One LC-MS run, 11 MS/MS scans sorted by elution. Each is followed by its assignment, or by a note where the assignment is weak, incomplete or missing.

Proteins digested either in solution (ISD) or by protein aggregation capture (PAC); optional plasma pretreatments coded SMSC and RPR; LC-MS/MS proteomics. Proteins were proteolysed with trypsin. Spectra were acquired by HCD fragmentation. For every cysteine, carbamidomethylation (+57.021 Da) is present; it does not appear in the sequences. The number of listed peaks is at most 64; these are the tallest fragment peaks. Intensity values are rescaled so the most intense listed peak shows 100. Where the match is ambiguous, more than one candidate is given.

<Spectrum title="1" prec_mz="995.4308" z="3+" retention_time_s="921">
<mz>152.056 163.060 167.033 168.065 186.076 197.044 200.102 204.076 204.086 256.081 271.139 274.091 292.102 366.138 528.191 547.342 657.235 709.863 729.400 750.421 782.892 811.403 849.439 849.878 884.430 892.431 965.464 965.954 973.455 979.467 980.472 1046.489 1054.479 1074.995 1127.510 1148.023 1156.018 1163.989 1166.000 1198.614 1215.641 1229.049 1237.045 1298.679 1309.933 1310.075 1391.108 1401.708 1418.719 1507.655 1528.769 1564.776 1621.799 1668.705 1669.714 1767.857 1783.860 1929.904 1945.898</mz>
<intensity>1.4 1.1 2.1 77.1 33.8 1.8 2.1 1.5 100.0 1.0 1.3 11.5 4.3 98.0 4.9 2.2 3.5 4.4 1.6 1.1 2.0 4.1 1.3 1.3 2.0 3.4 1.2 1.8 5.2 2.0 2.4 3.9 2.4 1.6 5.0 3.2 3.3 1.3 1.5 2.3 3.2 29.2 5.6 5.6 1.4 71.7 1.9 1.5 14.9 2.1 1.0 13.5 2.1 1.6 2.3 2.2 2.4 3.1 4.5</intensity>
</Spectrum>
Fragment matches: no ion series assigned
Hits: no confident match

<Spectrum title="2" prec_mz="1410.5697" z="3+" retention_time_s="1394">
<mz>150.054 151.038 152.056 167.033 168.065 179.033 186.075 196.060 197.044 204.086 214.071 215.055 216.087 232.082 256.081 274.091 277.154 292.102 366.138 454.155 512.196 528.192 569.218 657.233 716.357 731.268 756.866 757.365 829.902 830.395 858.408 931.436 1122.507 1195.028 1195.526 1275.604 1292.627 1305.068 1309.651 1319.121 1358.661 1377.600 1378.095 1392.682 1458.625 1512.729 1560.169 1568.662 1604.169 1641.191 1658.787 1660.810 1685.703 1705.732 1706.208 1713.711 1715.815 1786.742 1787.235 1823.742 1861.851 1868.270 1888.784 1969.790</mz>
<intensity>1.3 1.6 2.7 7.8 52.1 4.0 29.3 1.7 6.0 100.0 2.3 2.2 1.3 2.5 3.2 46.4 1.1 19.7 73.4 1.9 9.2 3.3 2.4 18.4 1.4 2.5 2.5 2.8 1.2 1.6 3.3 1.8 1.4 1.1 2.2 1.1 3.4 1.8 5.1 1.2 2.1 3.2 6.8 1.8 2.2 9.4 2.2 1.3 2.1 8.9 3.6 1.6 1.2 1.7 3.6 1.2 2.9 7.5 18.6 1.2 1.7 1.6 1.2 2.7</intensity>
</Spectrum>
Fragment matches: 757.365 [y7], 277.154 [b2 +YL], 168.065 [HexNAc-2H2O oxonium], 186.075 [HexNAc-H2O oxonium], 204.086 [HexNAc oxonium], 274.091 [NeuAc-H2O oxonium], 292.102 [NeuAc oxonium], 366.138 [HexHexNAc oxonium], 512.196 [HexHexNAcFuc oxonium], 528.192 [Hex2HexNAc oxonium], 657.233 [HexHexNAcNeuAc oxonium], 756.866 [Y1^2], 829.902 [Y1+Fuc^2], 858.408 [Y2^2], 931.436 [Y2+Fuc^2], 1309.651 [Y0], 1512.729 [Y1], 1658.787 [Y1+Fuc], 1715.815 [Y2], 1861.851 [Y2+Fuc]
Hits:
* YLYLASN(HexNAc6Hex6Fuc1NeuAc2)HSNK selected as M+1 (very likely, 90%)
Intensity explained: 75%

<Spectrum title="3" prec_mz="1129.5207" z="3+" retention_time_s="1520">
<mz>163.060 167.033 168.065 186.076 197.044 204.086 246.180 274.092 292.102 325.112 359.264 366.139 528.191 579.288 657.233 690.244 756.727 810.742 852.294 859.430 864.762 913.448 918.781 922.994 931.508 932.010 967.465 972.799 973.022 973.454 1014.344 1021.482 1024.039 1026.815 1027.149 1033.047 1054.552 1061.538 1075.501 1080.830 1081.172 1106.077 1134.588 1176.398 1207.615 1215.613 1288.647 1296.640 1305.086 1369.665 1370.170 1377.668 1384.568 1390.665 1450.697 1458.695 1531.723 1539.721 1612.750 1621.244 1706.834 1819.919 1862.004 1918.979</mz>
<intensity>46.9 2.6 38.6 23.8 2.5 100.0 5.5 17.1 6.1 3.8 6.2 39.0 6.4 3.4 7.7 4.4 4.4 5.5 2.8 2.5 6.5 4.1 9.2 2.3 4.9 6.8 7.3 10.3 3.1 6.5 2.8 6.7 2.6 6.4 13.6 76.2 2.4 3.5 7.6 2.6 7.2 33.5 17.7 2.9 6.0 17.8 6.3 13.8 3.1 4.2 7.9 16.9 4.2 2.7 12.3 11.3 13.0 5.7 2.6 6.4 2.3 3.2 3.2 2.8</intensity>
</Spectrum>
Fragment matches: 246.180 [y2 +VK], 359.264 [y3 +L], 579.288 [b5], 1061.538 [b10], 1390.665 [b13 +NNT], 168.065 [HexNAc-2H2O oxonium], 186.076 [HexNAc-H2O oxonium], 204.086 [HexNAc oxonium], 366.139 [HexHexNAc oxonium], 528.191 [Hex2HexNAc oxonium], 756.727 [Y2^3], 810.742 [Y3^3], 864.762 [Y4^3], 918.781 [Y5^3], 931.508 [Y0^2], 1033.047 [Y1^2], 1106.077 [Y1+Fuc^2], 1134.588 [Y2^2], 1207.615 [Y2+Fuc^2], 1215.613 [Y3^2], 1296.640 [Y4^2], 1377.668 [Y5^2], 1862.004 [Y0], 932.010 [Y0^2 iso1]
Hits:
* YTGTRPSNLANNTILVK with an N-glycan of about 1525 Da, composition not settled (very likely, 90%)

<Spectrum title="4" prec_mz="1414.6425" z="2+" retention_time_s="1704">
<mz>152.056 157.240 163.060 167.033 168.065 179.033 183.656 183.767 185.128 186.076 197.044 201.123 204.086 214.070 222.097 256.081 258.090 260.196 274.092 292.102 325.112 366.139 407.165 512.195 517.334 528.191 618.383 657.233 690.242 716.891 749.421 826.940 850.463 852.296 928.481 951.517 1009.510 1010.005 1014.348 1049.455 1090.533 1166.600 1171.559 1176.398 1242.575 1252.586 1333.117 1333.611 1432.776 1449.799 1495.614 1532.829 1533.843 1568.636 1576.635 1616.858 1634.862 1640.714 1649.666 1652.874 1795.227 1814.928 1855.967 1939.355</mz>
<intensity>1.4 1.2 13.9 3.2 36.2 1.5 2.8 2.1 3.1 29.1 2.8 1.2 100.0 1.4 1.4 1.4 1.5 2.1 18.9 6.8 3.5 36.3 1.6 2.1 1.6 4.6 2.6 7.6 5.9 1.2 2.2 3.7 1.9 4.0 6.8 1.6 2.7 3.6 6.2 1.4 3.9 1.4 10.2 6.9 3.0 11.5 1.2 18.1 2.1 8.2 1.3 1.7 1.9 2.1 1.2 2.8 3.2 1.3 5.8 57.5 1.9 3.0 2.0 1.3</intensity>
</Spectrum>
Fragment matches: 260.196 [y2 +LK], 517.334 [y5 +GTV], 618.383 [y6 +T], 749.421 [y7 +M], 850.463 [y8 +T], 951.517 [y9 +T], 1166.600 [y11 +TN], 185.128 [b2 +LA], 168.065 [HexNAc-2H2O oxonium], 186.076 [HexNAc-H2O oxonium], 204.086 [HexNAc oxonium], 366.139 [HexHexNAc oxonium], 528.191 [Hex2HexNAc oxonium], 826.940 [Y1^2], 928.481 [Y2^2], 1009.510 [Y3^2], 1090.533 [Y4^2], 1171.559 [Y5^2], 1449.799 [Y0], 1652.874 [Y1], 1855.967 [Y2], 201.123 [int VT], 1010.005 [Y3^2 iso1]
Hits:
* LAVTNTTMTGTVLK carrying about 1378 Da of N-glycan of unsettled composition (very likely, 90%)

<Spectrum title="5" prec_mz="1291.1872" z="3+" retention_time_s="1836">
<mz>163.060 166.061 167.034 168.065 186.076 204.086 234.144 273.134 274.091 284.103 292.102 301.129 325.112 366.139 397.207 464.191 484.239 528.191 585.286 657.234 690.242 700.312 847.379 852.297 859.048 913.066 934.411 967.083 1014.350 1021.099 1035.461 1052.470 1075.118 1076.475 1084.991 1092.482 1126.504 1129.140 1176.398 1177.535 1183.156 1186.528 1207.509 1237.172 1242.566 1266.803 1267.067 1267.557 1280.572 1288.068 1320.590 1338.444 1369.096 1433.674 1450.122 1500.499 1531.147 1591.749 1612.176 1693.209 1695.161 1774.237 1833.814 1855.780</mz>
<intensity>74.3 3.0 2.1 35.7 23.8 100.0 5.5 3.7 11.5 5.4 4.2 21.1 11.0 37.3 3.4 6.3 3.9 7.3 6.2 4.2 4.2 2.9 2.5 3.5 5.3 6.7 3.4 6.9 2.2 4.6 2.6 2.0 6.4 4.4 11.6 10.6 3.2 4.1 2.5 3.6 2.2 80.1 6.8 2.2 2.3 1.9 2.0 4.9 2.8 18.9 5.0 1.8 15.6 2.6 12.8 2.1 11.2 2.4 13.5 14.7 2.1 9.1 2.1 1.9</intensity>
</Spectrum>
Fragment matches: 234.144 [y2 +SK], 397.207 [y3 +Y], 484.239 [y4 +S], 585.286 [y5 +T], 700.312 [y6 +D], 847.379 [y7 +F], 934.411 [y8 +S], 1035.461 [y9 +T], 1092.482 [y10 +G], 1207.509 [y11 +D], 1320.590 [y12 +L], 1433.674 [y13 +L], 1591.749 [y15 +GT], 301.129 [b2 +YH], 464.191 [b3 +Y], 273.134 [a2], 168.065 [HexNAc-2H2O oxonium], 186.076 [HexNAc-H2O oxonium], 204.086 [HexNAc oxonium], 366.139 [HexHexNAc oxonium], 528.191 [Hex2HexNAc oxonium], 859.048 [Y2^3], 913.066 [Y3^3], 967.083 [Y4^3], 1021.099 [Y5^3], 1084.991 [Y0^2], 1186.528 [Y1^2], 1288.068 [Y2^2], 1369.096 [Y3^2], 1450.122 [Y4^2], 1531.147 [Y5^2]
Hits:
* YHYNGTLLDGTSFDTSYSK with an N-glycan of about 1703 Da, composition not settled (very likely, 90%)

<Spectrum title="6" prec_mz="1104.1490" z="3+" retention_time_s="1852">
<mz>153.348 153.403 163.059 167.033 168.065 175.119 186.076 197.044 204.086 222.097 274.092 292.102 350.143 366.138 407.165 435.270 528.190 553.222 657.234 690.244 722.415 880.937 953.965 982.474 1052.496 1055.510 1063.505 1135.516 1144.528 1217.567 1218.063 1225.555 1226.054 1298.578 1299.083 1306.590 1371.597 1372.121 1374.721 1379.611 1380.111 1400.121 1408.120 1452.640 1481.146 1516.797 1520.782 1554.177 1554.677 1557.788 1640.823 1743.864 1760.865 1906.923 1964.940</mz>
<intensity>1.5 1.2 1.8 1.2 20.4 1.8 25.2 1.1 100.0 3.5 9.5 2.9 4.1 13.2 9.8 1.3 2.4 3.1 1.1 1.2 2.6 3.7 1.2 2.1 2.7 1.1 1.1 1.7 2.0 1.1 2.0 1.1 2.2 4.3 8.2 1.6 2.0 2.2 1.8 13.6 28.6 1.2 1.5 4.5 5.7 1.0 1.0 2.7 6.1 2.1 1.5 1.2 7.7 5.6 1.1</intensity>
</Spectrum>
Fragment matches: 175.119 [y1 +R], 435.270 [y3 +LF], 722.415 [y6 +TSV], 168.065 [HexNAc-2H2O oxonium], 186.076 [HexNAc-H2O oxonium], 204.086 [HexNAc oxonium], 366.138 [HexHexNAc oxonium], 528.190 [Hex2HexNAc oxonium], 880.937 [Y1^2], 953.965 [Y1+Fuc^2], 982.474 [Y2^2], 1055.510 [Y2+Fuc^2], 1063.505 [Y3^2], 1144.528 [Y4^2], 1225.555 [Y5^2], 1557.788 [Y0], 1760.865 [Y1], 1906.923 [Y1+Fuc], 1226.054 [Y5^2 iso1]
Hits:
* EDKSYNVTSVLFR with an N-glycan of about 1753 Da, composition not settled (very likely, 90%)

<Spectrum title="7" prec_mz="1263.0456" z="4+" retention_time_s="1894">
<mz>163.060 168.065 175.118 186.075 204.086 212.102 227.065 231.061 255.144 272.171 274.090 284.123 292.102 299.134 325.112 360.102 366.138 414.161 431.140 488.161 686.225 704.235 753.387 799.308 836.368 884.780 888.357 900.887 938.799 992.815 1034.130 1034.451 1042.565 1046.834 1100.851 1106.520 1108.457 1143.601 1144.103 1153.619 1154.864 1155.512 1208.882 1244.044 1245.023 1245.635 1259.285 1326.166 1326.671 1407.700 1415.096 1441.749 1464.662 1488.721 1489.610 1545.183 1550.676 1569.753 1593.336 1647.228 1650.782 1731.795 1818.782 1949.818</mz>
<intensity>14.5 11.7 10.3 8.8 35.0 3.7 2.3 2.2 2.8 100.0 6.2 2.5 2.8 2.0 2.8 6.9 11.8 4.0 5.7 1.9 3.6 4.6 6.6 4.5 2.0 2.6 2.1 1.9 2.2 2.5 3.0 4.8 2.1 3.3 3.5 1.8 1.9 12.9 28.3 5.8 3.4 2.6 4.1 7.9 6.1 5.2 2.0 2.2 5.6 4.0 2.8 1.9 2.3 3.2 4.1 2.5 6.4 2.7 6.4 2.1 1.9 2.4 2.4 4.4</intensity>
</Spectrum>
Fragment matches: no ion series assigned
Hits: no confident match

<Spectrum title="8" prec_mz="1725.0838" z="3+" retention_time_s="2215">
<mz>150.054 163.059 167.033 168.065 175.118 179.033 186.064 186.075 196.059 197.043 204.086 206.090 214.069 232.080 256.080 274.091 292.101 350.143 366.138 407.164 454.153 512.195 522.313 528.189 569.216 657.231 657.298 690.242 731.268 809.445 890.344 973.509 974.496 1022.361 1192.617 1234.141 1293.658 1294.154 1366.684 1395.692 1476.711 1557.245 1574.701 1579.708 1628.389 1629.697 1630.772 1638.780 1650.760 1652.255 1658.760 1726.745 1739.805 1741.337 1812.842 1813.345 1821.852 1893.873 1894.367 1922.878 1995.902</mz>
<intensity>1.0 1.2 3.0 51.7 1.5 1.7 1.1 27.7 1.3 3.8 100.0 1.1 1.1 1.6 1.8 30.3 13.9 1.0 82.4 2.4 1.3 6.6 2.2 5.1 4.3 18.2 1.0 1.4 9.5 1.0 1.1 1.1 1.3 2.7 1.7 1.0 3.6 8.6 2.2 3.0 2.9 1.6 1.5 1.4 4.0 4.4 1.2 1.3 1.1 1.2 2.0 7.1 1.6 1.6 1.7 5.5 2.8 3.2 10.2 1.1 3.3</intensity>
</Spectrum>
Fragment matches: no ion series assigned
Hits: no reliable match

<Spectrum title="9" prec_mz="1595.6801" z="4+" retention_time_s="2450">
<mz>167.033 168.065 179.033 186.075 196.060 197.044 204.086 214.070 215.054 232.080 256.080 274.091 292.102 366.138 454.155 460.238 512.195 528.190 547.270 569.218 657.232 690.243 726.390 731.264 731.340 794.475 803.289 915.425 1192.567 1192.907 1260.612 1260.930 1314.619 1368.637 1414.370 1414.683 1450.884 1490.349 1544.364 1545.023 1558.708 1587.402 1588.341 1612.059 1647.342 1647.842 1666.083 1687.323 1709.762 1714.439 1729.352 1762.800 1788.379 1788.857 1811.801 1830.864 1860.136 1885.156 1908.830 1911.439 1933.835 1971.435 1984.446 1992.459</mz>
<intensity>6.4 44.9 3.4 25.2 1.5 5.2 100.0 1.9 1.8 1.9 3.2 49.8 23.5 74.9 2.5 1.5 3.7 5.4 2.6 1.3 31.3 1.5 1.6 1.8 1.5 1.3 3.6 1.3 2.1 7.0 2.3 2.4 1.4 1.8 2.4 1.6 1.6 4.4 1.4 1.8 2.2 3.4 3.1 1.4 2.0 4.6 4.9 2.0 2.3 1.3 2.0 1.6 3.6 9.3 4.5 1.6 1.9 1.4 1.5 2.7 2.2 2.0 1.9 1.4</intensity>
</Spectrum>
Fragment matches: no ion series assigned
Hits: unassigned

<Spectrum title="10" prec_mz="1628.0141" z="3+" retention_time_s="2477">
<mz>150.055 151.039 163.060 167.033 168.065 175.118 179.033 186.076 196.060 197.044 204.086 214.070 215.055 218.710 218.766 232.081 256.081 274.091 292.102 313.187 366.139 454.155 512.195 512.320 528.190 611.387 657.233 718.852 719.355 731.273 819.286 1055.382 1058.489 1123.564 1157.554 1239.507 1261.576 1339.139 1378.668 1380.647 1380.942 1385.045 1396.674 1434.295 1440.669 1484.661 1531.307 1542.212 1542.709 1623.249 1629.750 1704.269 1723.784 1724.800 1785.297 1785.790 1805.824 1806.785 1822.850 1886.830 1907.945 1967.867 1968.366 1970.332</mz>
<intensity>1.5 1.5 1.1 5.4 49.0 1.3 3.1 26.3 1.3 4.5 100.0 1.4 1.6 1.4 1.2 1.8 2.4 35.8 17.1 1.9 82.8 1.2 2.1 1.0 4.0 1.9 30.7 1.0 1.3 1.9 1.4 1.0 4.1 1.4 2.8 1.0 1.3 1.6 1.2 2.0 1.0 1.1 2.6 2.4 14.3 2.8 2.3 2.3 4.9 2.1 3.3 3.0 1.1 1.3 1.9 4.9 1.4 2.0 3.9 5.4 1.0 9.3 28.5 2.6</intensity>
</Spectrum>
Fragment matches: 175.118 [y1 +R], 512.320 [b5], 611.387 [b6 +V], 1123.564 [b10], 1396.674 [b12 +SW], 1723.784 [b15 +PDD], 1822.850 [b16 +V], 1378.668 [b12-18], 1805.824 [b16-17], 168.065 [HexNAc-2H2O oxonium], 186.076 [HexNAc-H2O oxonium], 204.086 [HexNAc oxonium], 274.091 [NeuAc-H2O oxonium], 292.102 [NeuAc oxonium], 366.139 [HexHexNAc oxonium], 528.190 [Hex2HexNAc oxonium], 657.233 [HexHexNAcNeuAc oxonium], 1339.139 [Y0^2], 1440.669 [Y1^2], 1542.212 [Y2^2], 1623.249 [Y3^2], 1704.269 [Y4^2], 1785.297 [Y5^2], 313.187 [int ALQ], 1542.709 [Y2^2 iso1], 1724.800 [b15 iso1], 1785.790 [Y5^2 iso1]
Hits:
* KALQAVYSMMSWPDDVPPEGWNR with an N-glycan of about 2205 Da, composition not settled (very likely, 90%)

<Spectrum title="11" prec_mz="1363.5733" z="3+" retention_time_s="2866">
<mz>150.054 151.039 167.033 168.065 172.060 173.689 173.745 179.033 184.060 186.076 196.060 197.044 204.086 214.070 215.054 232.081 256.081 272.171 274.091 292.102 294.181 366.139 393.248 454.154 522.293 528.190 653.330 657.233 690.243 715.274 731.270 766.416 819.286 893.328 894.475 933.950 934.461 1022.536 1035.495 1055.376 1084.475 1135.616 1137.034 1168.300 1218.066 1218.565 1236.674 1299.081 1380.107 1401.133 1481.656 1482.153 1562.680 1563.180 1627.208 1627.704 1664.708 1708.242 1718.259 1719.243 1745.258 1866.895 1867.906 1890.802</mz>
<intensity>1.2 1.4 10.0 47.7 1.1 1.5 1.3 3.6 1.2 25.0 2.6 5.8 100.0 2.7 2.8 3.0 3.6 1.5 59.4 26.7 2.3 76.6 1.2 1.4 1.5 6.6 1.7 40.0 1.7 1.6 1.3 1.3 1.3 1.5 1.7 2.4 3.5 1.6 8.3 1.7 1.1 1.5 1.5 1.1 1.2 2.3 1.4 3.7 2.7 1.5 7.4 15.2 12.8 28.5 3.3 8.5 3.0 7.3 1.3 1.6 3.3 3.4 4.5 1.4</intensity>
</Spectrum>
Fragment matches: 294.181 [y2 +FK], 393.248 [y3 +V], 522.293 [y4 +E], 653.330 [y5 +M], 766.416 [y6 +L], 894.475 [y7 +Q], 1022.536 [y8 +Q], 1135.616 [y9 +L], 1236.674 [y10 +T], 715.274 [b7-17], 1084.475 [b10-17], 168.065 [HexNAc-2H2O oxonium], 186.076 [HexNAc-H2O oxonium], 204.086 [HexNAc oxonium], 274.091 [NeuAc-H2O oxonium], 292.102 [NeuAc oxonium], 366.139 [HexHexNAc oxonium], 528.190 [Hex2HexNAc oxonium], 657.233 [HexHexNAcNeuAc oxonium], 933.950 [Y0^2], 1035.495 [Y1^2], 1137.034 [Y2^2], 1218.066 [Y3^2], 1299.081 [Y4^2], 1380.107 [Y5^2], 1866.895 [Y0], 1218.565 [Y3^2 iso1], 1867.906 [Y0 iso1]
Hits:
* LGACNDTLQQLMEVFK, glycosylated (about 2222 Da of glycan, composition uncertain) (very likely, 90%)